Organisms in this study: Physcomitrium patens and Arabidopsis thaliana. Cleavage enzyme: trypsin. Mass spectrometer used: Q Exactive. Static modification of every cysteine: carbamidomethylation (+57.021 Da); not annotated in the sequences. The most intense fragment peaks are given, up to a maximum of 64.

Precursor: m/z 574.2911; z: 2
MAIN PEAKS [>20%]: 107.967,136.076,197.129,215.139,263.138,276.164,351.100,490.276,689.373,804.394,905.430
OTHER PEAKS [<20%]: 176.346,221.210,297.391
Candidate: ELTDAQARPF - very high
Calculated mass: 1146.5669 Da | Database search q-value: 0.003 | Source protein: Pectinesterase (LOC112277451, A0A2K1IDC6) | Protein's organism: Physcomitrium patens | Order taken from the database: E1-L2, A5-Q6, A7-R8, P9-F10
Peak assignments: 215.139 -> a(2)+, 263.138 -> y(2)+, 490.276 -> y(4)+, 689.373 -> y(6)+, 804.394 -> y(7)+, 905.430 -> y(8)+